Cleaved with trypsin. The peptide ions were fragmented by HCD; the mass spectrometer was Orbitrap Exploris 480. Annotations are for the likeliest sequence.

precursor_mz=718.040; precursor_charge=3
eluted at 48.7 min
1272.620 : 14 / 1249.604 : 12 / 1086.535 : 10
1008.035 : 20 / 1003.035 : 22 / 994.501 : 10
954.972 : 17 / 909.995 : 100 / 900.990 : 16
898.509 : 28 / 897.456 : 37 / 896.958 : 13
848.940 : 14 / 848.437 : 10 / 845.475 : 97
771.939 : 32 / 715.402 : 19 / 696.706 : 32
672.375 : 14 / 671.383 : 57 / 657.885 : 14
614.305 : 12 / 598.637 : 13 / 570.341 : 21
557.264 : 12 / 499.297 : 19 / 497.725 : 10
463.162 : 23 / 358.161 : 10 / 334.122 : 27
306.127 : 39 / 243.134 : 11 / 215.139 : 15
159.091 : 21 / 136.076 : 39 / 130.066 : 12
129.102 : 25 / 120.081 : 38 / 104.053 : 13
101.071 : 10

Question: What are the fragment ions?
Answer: 909.995: y15(2+), 845.475: y14(2+), 671.383: y6, 306.127: a2, 120.081: imm F, 696.706: precursor-CH4SO(3+), 771.939: y13(2+), 898.509: y8, 334.122: b2, 463.162: b3, 1003.035: y16(2+), 570.341: y5, 159.091: imm W, 499.297: y4, 715.402: y12(2+), 900.990: y15-H2O(2+), 215.139: internal IT, 657.885: y11(2+), 104.053: imm M, 497.725: b7(2+)

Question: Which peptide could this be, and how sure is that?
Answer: M[+15.9949]WEFLDRFINITAPNIR
Match confidence: 0.99

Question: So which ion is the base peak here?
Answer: m/z 909.995 is y15(2+): the last 15 residues (EFLDRFINITAPNIR), charge 2+.

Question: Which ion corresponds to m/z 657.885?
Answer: The ion at m/z 657.885 is y11(2+), corresponding to the last 11 residues (RFINITAPNIR), charge 2+.

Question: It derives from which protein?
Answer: Large ribosomal subunit protein uL5 (rplE, B2UQM3), residues 98 to 114.

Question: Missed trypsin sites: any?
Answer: 1, C-terminal to R7.